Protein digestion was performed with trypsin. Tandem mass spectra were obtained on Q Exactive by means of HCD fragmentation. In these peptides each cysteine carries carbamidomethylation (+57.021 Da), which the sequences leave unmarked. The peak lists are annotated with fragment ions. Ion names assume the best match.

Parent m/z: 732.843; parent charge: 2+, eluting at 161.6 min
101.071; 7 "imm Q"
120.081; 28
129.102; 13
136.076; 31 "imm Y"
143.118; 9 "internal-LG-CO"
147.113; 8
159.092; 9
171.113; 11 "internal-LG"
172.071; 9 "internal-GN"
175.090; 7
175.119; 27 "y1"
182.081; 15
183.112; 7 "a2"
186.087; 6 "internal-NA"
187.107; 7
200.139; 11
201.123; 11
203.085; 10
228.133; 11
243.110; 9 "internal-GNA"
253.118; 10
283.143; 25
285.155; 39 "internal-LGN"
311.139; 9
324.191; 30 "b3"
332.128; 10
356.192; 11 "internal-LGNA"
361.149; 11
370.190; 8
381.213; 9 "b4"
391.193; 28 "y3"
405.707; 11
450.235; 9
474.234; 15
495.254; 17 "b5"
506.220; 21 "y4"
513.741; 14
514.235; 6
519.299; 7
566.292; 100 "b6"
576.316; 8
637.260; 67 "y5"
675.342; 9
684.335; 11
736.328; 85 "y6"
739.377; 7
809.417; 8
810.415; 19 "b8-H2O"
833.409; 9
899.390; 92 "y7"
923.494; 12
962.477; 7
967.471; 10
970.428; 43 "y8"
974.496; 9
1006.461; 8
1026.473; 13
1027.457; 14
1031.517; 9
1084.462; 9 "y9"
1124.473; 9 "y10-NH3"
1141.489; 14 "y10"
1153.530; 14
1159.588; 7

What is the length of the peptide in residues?
13 amino acid residues.

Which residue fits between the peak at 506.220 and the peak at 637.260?
The peaks are 131.040 apart, matching methionine (M) with residue mass 131.040.

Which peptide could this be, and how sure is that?
[Gln->pyro-Glu]-QVLGNAYVMDSER, firm, 99%

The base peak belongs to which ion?
What appears at m/z 566.292 is b6, namely the first 6 residues (QVLGNA), charge 1+.